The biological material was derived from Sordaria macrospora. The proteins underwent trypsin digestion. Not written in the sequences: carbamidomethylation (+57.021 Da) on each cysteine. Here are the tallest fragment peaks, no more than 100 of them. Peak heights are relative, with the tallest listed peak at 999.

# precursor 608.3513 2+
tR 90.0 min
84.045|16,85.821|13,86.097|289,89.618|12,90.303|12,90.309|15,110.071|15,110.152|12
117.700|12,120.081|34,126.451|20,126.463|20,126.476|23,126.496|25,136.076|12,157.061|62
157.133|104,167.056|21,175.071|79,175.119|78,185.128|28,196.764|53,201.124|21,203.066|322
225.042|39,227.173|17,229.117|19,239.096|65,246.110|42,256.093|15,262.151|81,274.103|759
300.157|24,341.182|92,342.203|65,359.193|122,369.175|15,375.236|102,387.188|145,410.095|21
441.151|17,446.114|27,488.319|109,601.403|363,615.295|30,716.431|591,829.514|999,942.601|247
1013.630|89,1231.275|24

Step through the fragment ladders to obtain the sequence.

Taking the precursor at m/z 608.3513 with its charge of 2+, we get a neutral mass of 1214.688 Da.

Start at 19.018 (water plus a proton) and follow the y series from the C-terminus:
y1 175.119: +156.101 = R
y2 262.151: +87.032 = S
y3 375.236: +113.085 = L/I
y4 488.319: +113.083 = L/I
y5 601.403: +113.084 = L/I
y6 716.431: +115.028 = D
y7 829.514: +113.083 = L/I
y8 942.601: +113.087 = L/I
y9 1013.630: +71.029 = A
The gap from the last y ion to the whole peptide (MH+) is 202.07, which corresponds to a gap, perhaps A + M, or D + S

Starting from a proton (1.007), the b series reads from the N-terminus:
b2 203.066: +202.059 = a gap, perhaps A + M, or D + S
b3 274.103: +71.037 = A
b4 387.188: +113.085 = L/I
b6 615.295: +228.107 = a gap, perhaps D + L/I, or E + V, or M + P

These singly charged ions give only part of the sequence: [202.059]ALLDLLLSR. L = Leu or Ile.

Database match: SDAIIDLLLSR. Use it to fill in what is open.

- SD: calculated 202.059, observed 202.059
Peptide mass: 1214.687 Da (calculated).

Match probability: 0.99
Fragment assignments:
m/z 175.119: y1
m/z 262.151: y2
m/z 375.236: y3
m/z 488.319: y4
m/z 601.403: y5
m/z 716.431: y6
m/z 829.514: y7
m/z 942.601: y8
m/z 1013.630: y9
m/z 203.066: b2
m/z 274.103: b3
m/z 387.188: b4
m/z 615.295: b6
m/z 256.093: b3-H2O
m/z 369.175: b4-H2O
m/z 175.071: a2
m/z 246.110: a3
m/z 359.193: a4
m/z 157.133: AI-CO internal
m/z 185.128: AI internal
m/z 201.124: LS internal
m/z 229.117: ID internal
m/z 300.157: DAI internal
m/z 342.203: IID internal
m/z 86.097: imm L/I